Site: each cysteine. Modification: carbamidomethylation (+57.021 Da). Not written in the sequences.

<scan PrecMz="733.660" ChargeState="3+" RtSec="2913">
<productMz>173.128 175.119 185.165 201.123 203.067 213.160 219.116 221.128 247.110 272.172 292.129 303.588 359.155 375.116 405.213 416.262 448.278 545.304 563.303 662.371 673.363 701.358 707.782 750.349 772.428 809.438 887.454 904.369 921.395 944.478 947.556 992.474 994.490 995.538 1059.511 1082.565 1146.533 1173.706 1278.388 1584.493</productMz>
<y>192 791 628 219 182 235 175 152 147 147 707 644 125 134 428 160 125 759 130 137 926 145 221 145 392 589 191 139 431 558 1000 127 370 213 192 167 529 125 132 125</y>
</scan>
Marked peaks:
| m/z | ion |
|---|---|
| 175.12 | y_1 |
| 375.12 | internal SDGD |
| 416.26 | y_3 |
| 545.30 | y_4 |
| 673.36 | y_5 |
| 772.43 | y_6 |
| 887.45 | y_7 |
| 904.37 | b_8-NH3 |
| 921.40 | b_8 |
| 944.48 | y_8 |
| 1059.51 | y_9 |
| 1146.53 | y_10 |
Top candidate: DNKETFGEMSDGDVQEQLR as its M+1 isotope
Match confidence: 0.90
Species: Homo sapiens
Neutral mass: 2197.958 Da (M+1 peak)

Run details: Origin (species): Homo sapiens. Sample conditions: strain: primary adipose-derived stem cells; medium: StemPro E8 serum- and albumin-free medium; time: 24 h preconditioning; method: nanoUPLC C18 reversed phase, Q Exactive Plus, positive mode, label-free. The protein sample was treated with trypsin for digestion. Peptide fragmentation: HCD.